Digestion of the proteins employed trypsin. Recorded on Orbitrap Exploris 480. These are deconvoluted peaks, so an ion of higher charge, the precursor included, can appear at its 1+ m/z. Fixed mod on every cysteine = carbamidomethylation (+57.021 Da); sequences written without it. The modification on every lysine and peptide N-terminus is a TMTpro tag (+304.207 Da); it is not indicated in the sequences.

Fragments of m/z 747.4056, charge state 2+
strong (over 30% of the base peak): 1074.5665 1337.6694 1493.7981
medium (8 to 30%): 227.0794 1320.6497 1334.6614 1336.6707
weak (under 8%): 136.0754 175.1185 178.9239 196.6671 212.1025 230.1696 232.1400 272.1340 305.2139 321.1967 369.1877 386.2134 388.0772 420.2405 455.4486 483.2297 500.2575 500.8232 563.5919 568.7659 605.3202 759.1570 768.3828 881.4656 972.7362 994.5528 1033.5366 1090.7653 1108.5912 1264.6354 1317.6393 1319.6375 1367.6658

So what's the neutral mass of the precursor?
1492.797 Da, which is the difference m/z − 1.00728 multiplied by 2.

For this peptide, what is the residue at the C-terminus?
R, arginine.

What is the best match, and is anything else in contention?
DGQYLLNPNR
P(correct): 99%
Alternative assignments: none

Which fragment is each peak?
175.1185 (y_1), 386.2134 (y_3), 500.2575 (y_4), 1074.5665 (y_9), 420.2405 (b_1), 605.3202 (b_3), 768.3828 (b_4), 881.4656 (b_5), 994.5528 (b_6), 1108.5912 (b_7), 272.1340 (y_2-NH3), 369.1877 (y_3-NH3), 483.2297 (y_4-NH3), 1493.7981 (precursor), 136.0754 (Imm-Y), 305.2139 (tag ion)

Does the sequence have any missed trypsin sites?
None were missed.

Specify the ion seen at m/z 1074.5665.
The ion y_9 gives the peak at m/z 1074.5665; it corresponds to the last 9 residues (GQYLLNPNR), charge 1+.

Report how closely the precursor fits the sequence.
Taking 747.4052 as the calculated m/z, the error equals +0.5 ppm.